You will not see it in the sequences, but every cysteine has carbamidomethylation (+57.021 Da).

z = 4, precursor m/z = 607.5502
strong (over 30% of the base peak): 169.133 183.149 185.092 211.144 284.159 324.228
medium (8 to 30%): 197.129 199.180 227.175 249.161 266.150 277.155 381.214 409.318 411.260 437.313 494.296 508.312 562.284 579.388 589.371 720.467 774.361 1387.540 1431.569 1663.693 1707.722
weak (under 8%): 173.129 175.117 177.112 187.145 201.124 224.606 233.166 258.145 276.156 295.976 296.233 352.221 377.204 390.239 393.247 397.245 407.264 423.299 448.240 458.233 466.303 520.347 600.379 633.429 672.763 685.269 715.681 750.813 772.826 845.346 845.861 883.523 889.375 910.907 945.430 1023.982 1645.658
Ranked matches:
  SPVPLLIYLSGLTCTPDNATEK + a calcium ion in place of two protons (+37.947 Da) (site open): very likely, 90%
Precursor neutral mass: 2426.172 Da
Interpreted peaks: 185.092 b2, 258.145 y2-H2O, 266.150 b3-H2O, 276.156 y2, 284.159 b3, 324.228 int PLL, 377.204 y3, 381.214 b4, 390.239 int LIY, 407.264 int PVPL, 423.299 int VPLL, 437.313 int PLLI, 448.240 y4, 466.303 a5, 494.296 b5, 520.347 int PVPLL, 562.284 y5, 589.371 b6-H2O, 600.379 int PLLIY, 720.467 b7, 772.826 y14^2+, 845.346 y15-H2O^2+, 845.861 y15-NH3^2+, 883.523 b8, 910.907 y16^2+, 1023.982 y18^2+, 1431.569 y13, 1707.722 y15

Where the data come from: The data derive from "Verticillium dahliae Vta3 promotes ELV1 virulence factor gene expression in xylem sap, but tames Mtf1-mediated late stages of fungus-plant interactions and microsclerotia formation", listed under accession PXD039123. The sample analysed here came from Verticillium dahliae JR2. Experimental condition: strain: JR2; material: mycelium; medium: potato dextrose medium; time: 5 days growth; extract: GFP-Trap pull-down eluate. Proteolytic enzyme: trypsin. Measurements were performed with Q Exactive HF as the instrument. Note that fragments of known charge are reported as if singly charged.